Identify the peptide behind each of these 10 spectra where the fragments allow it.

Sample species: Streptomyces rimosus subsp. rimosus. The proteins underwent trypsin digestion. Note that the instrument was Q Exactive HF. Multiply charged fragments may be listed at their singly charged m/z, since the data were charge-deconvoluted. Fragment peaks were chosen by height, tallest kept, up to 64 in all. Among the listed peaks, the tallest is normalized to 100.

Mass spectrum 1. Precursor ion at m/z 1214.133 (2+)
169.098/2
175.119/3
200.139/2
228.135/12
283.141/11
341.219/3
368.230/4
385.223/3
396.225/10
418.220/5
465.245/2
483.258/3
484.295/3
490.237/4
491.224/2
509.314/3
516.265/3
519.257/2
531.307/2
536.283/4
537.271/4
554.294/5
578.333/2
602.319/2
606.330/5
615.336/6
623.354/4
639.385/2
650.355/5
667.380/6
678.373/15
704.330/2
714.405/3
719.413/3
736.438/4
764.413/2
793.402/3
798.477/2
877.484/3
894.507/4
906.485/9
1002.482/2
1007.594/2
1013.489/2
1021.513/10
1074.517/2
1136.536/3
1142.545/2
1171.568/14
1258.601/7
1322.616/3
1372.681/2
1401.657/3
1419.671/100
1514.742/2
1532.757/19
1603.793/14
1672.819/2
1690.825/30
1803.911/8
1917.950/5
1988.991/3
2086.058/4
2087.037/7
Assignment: INLPANLSALPWDDLDFLGWR with an M+1 precursor
Reliability: near certain
Close rivals: -
Calculated mass: 2425.2430 Da
Marked peaks: 169.098 int. PA, 175.119 y1, 200.139 a2, 228.135 b2, 283.141 int. PAN, 341.219 b3, 396.225 int. NLPA, 418.220 y3, 483.258 int. PANLS, 509.314 b5, 531.307 y4, 554.294 int. PANLSA, 606.330 b6-NH3, 623.354 b6, 678.373 y5, 719.413 b7-NH3, 736.438 b7, 793.402 y6, 877.484 b9-NH3, 894.507 b9, 906.485 y7, 1007.594 b10, 1021.513 y8, 1136.536 y9, 1322.616 y10, 1401.657 y11-H2O, 1419.671 y11, 1514.742 y12-H2O, 1532.757 y12, 1603.793 y13, 1672.819 y14-H2O, 1690.825 y14, 1803.911 y15, 1917.950 y16, 1988.991 y17, 2086.058 y18

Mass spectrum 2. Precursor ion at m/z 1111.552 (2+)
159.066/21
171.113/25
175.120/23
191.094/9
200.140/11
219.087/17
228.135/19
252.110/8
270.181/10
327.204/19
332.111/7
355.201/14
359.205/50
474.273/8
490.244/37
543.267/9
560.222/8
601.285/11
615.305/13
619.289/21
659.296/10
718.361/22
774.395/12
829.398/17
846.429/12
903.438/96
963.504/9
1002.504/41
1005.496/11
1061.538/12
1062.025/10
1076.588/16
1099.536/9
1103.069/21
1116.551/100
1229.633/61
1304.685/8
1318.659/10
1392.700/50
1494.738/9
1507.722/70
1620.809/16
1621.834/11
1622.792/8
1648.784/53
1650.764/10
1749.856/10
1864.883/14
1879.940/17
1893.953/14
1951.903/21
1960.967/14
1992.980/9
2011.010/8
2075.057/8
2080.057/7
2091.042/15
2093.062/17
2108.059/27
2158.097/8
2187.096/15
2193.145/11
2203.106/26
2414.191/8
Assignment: NIVFVPSYNDQGLPMSQVGR with an M+1 precursor
Reliability: toss-up
Close rivals: -
Marked peaks: 175.120 y1, 200.140 a2, 228.135 b2, 327.204 b3, 474.273 b4, 774.395 y7, 1648.784 y15

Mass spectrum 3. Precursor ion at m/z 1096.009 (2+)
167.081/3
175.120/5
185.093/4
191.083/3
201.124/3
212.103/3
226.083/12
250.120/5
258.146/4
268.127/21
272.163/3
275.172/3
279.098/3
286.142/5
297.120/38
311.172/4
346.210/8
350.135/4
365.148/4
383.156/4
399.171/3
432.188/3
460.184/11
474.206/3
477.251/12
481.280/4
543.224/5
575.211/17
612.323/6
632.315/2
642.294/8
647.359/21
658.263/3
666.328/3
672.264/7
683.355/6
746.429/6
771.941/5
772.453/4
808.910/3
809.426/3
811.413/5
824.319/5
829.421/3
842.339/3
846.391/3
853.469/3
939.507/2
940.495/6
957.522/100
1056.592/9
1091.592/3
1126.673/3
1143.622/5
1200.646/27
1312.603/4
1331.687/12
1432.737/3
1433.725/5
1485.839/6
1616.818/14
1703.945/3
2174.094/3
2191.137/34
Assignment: AN[-17.0265]GAYDPSTMGSVPNVGLMAQK
Reliability: likely
Close rivals: -
Marked peaks: 167.081 int. PS-H2O, 185.093 int. PS, 212.103 int. PN, 226.083 b3, 258.146 y2-NH3, 275.172 y2, 279.098 int. YD, 286.142 int. PST, 297.120 b4, 311.172 int. VPN, 346.210 y3, 350.135 int. AYD, 432.188 a5, 460.184 b5, 474.206 int. PSTMG, 477.251 y4, 481.280 int. PNVGL, 575.211 b6, 612.323 int. PNVGLM, 647.359 y6, 672.264 b7, 746.429 y7, 808.910 y16²⁺, 842.339 b9-H2O, 940.495 y9-NH3, 957.522 y9, 1056.592 y10, 1143.622 y11, 1200.646 y12, 1331.687 y13, 1432.737 y14, 1616.818 y16

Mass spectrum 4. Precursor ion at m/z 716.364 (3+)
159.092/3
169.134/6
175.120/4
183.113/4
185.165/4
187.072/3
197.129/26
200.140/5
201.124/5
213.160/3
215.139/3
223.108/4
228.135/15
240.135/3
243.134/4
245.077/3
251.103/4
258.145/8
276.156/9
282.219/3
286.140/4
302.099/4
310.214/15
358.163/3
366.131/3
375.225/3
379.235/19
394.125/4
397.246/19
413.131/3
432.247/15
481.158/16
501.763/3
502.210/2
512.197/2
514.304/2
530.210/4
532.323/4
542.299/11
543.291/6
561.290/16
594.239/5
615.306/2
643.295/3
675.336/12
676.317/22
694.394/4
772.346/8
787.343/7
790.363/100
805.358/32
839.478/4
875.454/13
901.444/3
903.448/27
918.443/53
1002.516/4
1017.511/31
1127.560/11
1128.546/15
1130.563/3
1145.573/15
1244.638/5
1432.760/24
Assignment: [+26.0157]-LGISYDDIVQVLEDEGVEK
Reliability: very likely
Close rivals: -
Calculated mass: 2146.0681 Da
Marked peaks: 169.134 a2, 183.113 int. IS-H2O, 185.165 int. IV-CO, 187.072 int. EG, 197.129 b2, 200.140 int. VQ-CO, 201.124 int. IS, 213.160 int. IV, 215.139 int. LE-CO, 223.108 int. SY-CO, 228.135 int. VQ, 243.134 int. LE, 245.077 int. ED, 251.103 int. SY, 258.145 y2-H2O, 276.156 y2, 282.219 a3, 286.140 int. EGV, 302.099 int. DEG, 310.214 b3, 358.163 int. LED, 366.131 int. SYD, 375.225 y3, 379.235 b4-H2O, 394.125 int. YDD, 397.246 b4, 432.247 y4, 481.158 int. SYDD, 542.299 b5-H2O, 561.290 y5, 675.336 b6, 676.317 y6, 772.346 b7-H2O, 787.343 y7-H2O, 790.363 b7, 805.358 y7, 875.454 a8, 903.448 b8, 918.443 y8, 1002.516 b9, 1017.511 y9, 1127.560 y10-H2O, 1128.546 y10-NH3, 1145.573 y10, 1244.638 y11

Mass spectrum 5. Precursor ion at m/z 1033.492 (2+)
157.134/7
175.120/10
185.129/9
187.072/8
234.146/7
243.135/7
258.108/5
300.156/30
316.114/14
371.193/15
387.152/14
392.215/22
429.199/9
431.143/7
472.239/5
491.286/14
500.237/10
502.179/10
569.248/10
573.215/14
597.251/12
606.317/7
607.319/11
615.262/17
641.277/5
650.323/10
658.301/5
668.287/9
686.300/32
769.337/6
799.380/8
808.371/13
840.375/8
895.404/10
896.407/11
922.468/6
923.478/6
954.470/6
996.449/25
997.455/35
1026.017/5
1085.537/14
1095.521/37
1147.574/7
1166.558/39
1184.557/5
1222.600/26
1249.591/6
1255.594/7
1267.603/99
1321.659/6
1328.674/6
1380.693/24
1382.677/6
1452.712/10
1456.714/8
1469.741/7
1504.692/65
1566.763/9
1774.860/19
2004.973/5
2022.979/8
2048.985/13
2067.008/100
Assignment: ALDAEDAITAVTSSDDVSASK
Reliability: near certain
Close rivals: -
Calculated mass: 2064.9699 Da
Marked peaks: 157.134 a2, 185.129 b2, 187.072 int. DA, 234.146 y2, 300.156 b3, 316.114 int. DAE, 371.193 b4, 387.152 int. AEDA, 392.215 y4, 429.199 int. LDAE, 431.143 int. DAED, 472.239 a5, 491.286 y5, 500.237 b5, 597.251 b6-H2O, 606.317 y6, 615.262 b6, 658.301 a7, 668.287 b7-H2O, 686.300 b7, 799.380 b8, 808.371 y8, 895.404 y9, 896.407 y9 M+1, 996.449 y10, 1095.521 y11, 1166.558 y12, 1249.591 y13-H2O, 1267.603 y13, 1380.693 y14, 1566.763 y16

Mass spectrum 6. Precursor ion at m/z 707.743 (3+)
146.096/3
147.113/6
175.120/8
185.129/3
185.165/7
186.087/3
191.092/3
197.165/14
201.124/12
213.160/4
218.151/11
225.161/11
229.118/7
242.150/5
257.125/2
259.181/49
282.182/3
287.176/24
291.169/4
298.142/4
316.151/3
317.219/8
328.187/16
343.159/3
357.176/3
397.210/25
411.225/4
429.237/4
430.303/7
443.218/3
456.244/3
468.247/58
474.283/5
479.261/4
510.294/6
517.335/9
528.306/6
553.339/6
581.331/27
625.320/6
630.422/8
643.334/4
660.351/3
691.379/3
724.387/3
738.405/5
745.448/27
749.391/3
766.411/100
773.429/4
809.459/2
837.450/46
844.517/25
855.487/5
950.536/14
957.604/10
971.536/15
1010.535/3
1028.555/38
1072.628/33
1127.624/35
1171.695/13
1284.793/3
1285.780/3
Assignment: [+26.0157]-VVGDALQGALVDLVDLSLVAK
Reliability: very likely
Close rivals: -
Calculated mass: 2120.2093 Da
Marked peaks: 147.113 y1, 185.129 int. AL, 185.165 int. LV-CO, 186.087 int. QG, 197.165 a2, 201.124 y2-NH3, 213.160 int. LV, 218.151 y2, 225.161 b2, 229.118 int. DL, 242.150 int. LQ, 257.125 int. QGA, 282.182 b3, 298.142 int. DLS-H2O, 316.151 int. DLS, 317.219 y3, 328.187 int. LVD, 357.176 int. GDAL, 397.210 b4, 429.237 int. DLSL, 430.303 y4, 443.218 int. DLVD, 468.247 b5, 517.335 y5, 528.306 y10-NH3²⁺, 553.339 a6, 581.331 b6, 630.422 y6, 691.379 b7-H2O, 745.448 y7, 749.391 b8-NH3, 766.411 b8, 809.459 a9, 837.450 b9, 844.517 y8, 950.536 b10, 957.604 y9, 1072.628 y10, 1171.695 y11

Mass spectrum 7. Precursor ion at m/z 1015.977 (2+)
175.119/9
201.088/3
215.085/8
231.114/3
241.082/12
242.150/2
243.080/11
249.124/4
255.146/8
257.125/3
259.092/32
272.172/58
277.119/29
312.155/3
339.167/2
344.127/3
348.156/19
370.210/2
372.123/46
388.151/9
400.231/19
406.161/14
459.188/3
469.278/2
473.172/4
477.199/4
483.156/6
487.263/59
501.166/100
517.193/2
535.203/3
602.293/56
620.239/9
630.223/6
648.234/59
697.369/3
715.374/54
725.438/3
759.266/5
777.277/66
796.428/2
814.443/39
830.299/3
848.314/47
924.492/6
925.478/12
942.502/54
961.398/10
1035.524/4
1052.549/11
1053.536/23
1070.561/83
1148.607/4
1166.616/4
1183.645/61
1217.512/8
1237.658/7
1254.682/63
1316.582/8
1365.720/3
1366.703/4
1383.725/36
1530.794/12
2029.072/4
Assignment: C[+39.9949]VEEFEALQQVLDSQPR
Reliability: likely
Close rivals: -
Marked peaks: 175.119 y1, 201.088 int. EA, 215.085 a2, 241.082 int. EE-H2O, 242.150 int. LQ, 243.080 b2, 249.124 int. EF-CO, 255.146 y2-NH3, 257.125 int. QQ, 259.092 int. EE, 272.172 y2, 277.119 int. EF, 344.127 a3, 348.156 int. FEA, 370.210 int. LQQ, 372.123 b3, 388.151 int. EEF-H2O, 400.231 y3, 406.161 int. EEF, 469.278 int. LQQV, 473.172 a4, 477.199 int. EFEA, 483.156 b4-H2O, 487.263 y4, 501.166 b4, 535.203 int. EEFE, 602.293 y5, 620.239 a5, 630.223 b5-H2O, 648.234 b5, 697.369 y6-H2O, 715.374 y6, 759.266 b6-H2O, 777.277 b6, 796.428 y7-H2O, 814.443 y7, 830.299 b7-H2O, 848.314 b7, 924.492 y8-H2O, 925.478 y8-NH3, 942.502 y8, 961.398 b8, 1052.549 y9-H2O, 1053.536 y9-NH3, 1070.561 y9, 1166.616 y10-NH3, 1183.645 y10, 1217.512 b10, 1237.658 y11-NH3, 1254.682 y11, 1316.582 b11, 1365.720 y12-H2O, 1366.703 y12-NH3, 1383.725 y12, 1530.794 y13

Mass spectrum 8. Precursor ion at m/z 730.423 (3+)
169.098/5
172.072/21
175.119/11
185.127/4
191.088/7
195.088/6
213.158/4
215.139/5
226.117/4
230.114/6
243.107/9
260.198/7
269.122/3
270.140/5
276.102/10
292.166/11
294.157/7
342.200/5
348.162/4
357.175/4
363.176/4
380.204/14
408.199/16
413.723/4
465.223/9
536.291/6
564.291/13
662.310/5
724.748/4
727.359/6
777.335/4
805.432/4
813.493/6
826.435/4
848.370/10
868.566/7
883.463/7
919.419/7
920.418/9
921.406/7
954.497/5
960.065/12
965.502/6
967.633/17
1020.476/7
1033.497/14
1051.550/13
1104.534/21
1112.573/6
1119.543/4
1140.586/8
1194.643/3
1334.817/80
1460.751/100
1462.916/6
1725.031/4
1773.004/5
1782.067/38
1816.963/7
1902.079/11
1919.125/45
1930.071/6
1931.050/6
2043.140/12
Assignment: GNVHGVYKPGNVVLRPELLK
Reliability: near certain
Close rivals: -
Calculated mass: 2188.2481 Da
Marked peaks: 172.072 b2, 195.088 int. HG, 213.158 int. VL, 260.198 y2, 292.166 int. YK, 294.157 int. VHG, 380.204 a4, 408.199 b4, 465.223 b5, 536.291 a6, 564.291 b6, 724.748 precursor-NH3³⁺, 727.359 b7, 813.493 y14²⁺, 868.566 y7, 960.065 y17²⁺, 967.633 y8, 1334.817 y12, 1462.916 y13, 1782.067 y16, 1902.079 a18, 1919.125 y17, 1930.071 b18, 2043.140 b19

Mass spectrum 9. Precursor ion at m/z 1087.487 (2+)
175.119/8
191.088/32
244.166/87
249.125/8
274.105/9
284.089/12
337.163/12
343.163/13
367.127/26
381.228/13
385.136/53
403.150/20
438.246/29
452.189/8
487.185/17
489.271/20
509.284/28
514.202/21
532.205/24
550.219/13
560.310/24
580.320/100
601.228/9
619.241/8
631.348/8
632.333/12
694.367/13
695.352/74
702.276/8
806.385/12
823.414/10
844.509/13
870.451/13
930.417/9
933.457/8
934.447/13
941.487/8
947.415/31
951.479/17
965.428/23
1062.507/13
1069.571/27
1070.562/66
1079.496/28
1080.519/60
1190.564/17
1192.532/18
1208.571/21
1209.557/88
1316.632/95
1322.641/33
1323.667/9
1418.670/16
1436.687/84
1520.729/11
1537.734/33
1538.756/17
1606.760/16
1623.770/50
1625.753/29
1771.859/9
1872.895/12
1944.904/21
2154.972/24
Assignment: EGDTFSTNLEEQQN[+0.9840]AAGHPK
Reliability: near certain
Close rivals: -
Calculated mass: 2172.9560 Da
Marked peaks: 244.166 y2, 249.125 int. TF, 274.105 a3, 284.089 b3-H2O, 337.163 int. AAGH, 381.228 y3, 385.136 b4-H2O, 403.150 b4, 438.246 y4, 509.284 y5, 532.205 b5-H2O, 550.219 b5, 580.320 y6, 619.241 b6-H2O, 695.352 y7, 806.385 y8-NH3, 823.414 y8, 934.447 y9-NH3, 947.415 b9-H2O, 951.479 y9, 965.428 b9, 1062.507 y10-H2O, 1080.519 y10, 1192.532 y11-NH3, 1209.557 y11, 1322.641 y12, 1418.670 y13-H2O, 1436.687 y13, 1520.729 y14-NH3, 1537.734 y14, 1606.760 y15-H2O, 1771.859 y16, 1872.895 y17

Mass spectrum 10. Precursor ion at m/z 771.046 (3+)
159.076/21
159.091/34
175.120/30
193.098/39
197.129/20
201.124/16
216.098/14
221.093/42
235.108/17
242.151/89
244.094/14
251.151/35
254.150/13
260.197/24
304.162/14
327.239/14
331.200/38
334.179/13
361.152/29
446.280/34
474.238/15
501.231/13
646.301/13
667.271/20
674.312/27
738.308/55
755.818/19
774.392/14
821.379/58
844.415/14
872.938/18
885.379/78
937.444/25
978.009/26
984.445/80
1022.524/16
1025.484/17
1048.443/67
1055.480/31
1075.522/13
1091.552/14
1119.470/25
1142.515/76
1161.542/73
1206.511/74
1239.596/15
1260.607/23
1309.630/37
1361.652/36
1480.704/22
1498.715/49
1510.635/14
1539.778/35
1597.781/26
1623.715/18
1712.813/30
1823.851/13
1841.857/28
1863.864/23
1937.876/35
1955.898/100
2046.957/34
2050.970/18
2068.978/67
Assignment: AGLLNEDVHTVHSSSMADWLK with an M+1 precursor
Reliability: near certain
Close rivals: -
Calculated mass: 2309.1110 Da
Marked peaks: 159.091 imm(W), 242.151 b3, 260.197 y2, 446.280 y3, 937.444 y8, 1161.542 y10, 1260.607 y11, 1361.652 y12, 1480.704 y13-H2O, 1498.715 y13, 1597.781 y14, 1712.813 y15, 1823.851 y16-H2O, 1841.857 y16, 1937.876 y17-H2O, 1955.898 y17, 2050.970 y18-H2O, 2068.978 y18